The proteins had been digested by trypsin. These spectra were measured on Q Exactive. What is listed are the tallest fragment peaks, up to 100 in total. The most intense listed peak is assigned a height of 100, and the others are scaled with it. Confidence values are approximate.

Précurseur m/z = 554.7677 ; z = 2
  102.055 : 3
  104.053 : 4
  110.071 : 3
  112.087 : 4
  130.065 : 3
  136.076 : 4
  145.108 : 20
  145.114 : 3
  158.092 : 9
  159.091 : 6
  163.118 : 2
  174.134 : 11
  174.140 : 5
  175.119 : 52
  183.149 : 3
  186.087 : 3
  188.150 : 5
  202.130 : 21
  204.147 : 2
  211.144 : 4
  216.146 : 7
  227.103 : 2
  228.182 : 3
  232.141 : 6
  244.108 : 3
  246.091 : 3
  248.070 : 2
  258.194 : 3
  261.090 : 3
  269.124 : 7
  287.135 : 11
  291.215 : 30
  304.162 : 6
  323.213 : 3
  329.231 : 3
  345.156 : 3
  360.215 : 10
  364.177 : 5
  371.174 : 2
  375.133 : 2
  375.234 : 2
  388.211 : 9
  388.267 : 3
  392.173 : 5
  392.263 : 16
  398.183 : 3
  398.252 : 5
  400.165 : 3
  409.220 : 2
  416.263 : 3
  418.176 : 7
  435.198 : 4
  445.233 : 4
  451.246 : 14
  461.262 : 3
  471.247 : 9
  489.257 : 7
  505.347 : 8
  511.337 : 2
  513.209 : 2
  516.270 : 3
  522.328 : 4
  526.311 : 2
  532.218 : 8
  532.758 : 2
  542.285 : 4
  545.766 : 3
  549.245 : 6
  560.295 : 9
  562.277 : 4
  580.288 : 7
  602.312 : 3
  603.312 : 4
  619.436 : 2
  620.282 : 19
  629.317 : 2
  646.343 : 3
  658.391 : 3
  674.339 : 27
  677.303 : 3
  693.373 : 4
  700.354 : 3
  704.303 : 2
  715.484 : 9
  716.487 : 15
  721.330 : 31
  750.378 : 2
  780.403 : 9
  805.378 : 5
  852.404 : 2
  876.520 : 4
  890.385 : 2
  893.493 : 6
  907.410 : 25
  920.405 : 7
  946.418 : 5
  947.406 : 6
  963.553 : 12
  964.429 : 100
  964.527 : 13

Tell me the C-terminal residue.
R = arginine.

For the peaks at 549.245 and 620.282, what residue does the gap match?
The observed gap, 71.037, agrees with the residue mass of alanine (A), 71.037.

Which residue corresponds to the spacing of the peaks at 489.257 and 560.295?
Peak-to-peak difference 71.038; matches alanine (A), residue mass 71.037.

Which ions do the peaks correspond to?
* 102.055 = Imm-E
* 104.053 = Imm-M
* 112.087 = Imm-R-NH3
* 145.108 = cleaved tag
* 158.092 = y1-NH3
* 159.091 = Imm-W
* 174.134 = a1
* 175.119 = y1
* 186.087 = AN internal
* 202.130 = b1
* 246.091 = NM internal
* 261.090 = ME internal
* 287.135 = y2-NH3
* 304.162 = y2
* 360.215 = a2
* 375.133 = NME internal
* 388.211 = b2
* 418.176 = y3-NH3
* 435.198 = y3
* 461.262 = a3
* 471.247 = b3-H2O
* 489.257 = b3
* 532.218 = y4-NH3
* 542.285 = b4-H2O
* 545.766 = precursor-H2O^2+
* 549.245 = y4
* 560.295 = b4
* 620.282 = y5
* 646.343 = a5
* 674.339 = b5
* 704.303 = y6-NH3
* 721.330 = y6
* 805.378 = b6
* 890.385 = y7-NH3
* 907.410 = y7

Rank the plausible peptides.
(+144.10)-GWTANMER
Confidence in the match: 99%